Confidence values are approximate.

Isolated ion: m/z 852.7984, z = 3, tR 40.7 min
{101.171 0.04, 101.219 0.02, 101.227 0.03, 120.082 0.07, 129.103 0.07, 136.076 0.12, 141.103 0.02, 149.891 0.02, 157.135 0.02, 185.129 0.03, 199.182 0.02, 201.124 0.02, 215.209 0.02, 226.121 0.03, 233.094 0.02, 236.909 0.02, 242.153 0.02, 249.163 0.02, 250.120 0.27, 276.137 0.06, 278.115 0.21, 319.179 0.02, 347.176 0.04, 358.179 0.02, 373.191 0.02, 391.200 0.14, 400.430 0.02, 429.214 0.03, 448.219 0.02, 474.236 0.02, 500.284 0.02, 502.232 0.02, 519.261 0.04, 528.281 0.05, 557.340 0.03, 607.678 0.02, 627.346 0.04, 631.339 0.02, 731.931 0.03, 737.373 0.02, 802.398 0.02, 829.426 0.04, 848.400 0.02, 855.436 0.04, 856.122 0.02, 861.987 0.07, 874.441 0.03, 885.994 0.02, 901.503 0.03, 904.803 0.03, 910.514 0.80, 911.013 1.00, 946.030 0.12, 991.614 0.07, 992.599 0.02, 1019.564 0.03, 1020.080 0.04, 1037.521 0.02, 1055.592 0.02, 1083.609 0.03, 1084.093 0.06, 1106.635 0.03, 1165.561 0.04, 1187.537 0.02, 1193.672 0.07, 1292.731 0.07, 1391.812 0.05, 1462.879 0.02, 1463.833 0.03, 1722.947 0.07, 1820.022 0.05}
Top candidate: NYIGAFAPPYAVVSDHALLATLPR
Match confidence: 0.99
Elemental formula: C120H182N30O32
Calculated monoisotopic mass: 2555.3536 Da
Error: +7.7 ppm
Cleavages seen: 14 of 23
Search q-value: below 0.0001
Order not fixed by the main ion series: N1-Y2, P9-Y10, H16-L19, A20-R24
Marked peaks: 120.082 = imm(F) | 136.076 = imm(Y) | 157.135 = int(AL-CO) | 185.129 = int(AL) | 242.153 = int(IGA) | 250.120 = a2 | 276.137 = int(GAF) | 278.115 = b2 | 347.176 = int(GAFA) | 358.179 = int(PPY) | 373.191 = b3-H2O | 391.200 = b3 | 429.214 = int(APPY) | 448.219 = b4 | 502.232 = b5-NH3 | 519.261 = b5 | 528.281 = int(PPYAV) | 557.340 = y5 | 731.931 = y14 2+ | 737.373 = b7 | 861.987 = y16 2+ | 901.503 = y17-H2O 2+ | 910.514 = y17 2+ | 911.013 = y17 2+ 13C | 946.030 = y18 2+ | 991.614 = y9 | 1019.564 = y19 2+ | 1083.609 = y21 2+ | 1106.635 = y10 | 1165.561 = b11 | 1193.672 = y11 | 1292.731 = y12 | 1391.812 = y13 | 1722.947 = y16 | 1820.022 = y17

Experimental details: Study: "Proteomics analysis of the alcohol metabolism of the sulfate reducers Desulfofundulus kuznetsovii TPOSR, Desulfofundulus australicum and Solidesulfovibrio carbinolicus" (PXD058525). Experimental condition: material: cells; genotype: wild type; treatment: electron donor: ethanol; dose: 20 mM; medium: sulfate basal medium with cobalt and vitamin B12; time: mid-exponential phase. Proteolysis: trypsin. Acquired on Orbitrap Exploris 480 with HCD.